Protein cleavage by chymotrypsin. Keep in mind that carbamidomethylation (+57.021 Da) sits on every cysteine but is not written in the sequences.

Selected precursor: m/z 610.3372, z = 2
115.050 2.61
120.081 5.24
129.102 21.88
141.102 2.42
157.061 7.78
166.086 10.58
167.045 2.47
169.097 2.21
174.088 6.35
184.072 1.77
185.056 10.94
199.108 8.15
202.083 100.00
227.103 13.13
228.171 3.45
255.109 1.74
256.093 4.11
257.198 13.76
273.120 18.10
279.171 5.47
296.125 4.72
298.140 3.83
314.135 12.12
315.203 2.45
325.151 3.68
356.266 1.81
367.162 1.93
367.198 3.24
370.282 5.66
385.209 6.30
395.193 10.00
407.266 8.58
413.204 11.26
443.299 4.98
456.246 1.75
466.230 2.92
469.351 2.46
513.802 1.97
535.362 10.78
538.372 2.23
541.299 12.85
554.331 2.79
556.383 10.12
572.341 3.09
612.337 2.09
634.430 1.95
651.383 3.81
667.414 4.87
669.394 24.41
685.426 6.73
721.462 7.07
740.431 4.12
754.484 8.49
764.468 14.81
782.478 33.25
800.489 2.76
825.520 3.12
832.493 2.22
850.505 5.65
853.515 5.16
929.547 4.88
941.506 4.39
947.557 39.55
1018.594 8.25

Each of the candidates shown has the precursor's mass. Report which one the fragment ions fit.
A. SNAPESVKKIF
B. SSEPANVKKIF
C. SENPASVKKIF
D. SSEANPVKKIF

A

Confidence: secure, 99%
Assignments: 120.081 (F immonium) | 141.102 (internal AP-CO) | 166.086 (y1+) | 169.097 (internal AP) | 174.088 (a2+) | 184.072 (b2-H2O+) | 185.056 (b2-NH3+) | 199.108 (internal PE-CO) | 202.083 (b2+) | 227.103 (internal PE) | 228.171 (internal VK) | 255.109 (b3-H2O+) | 256.093 (b3-NH3+) | 257.198 (internal KK) | 273.120 (b3+) | 279.171 (y2+) | 296.125 (internal PES-H2O) | 298.140 (internal APE) | 314.135 (internal PES) | 315.203 (internal SVK) | 356.266 (internal VKK) | 370.282 (internal KKI) | 407.266 (y3+) | 413.204 (internal PESV) | 443.299 (internal SVKK) | 469.351 (internal VKKI) | 535.362 (y4+) | 541.299 (internal PESVK) | 634.430 (y5+) | 669.394 (internal PESVKK) | 721.462 (y6+) | 832.493 (y7-H2O+) | 850.505 (y7+) | 929.547 (y8-H2O+) | 941.506 (b9+) | 947.557 (y8+) | 1018.594 (y9+)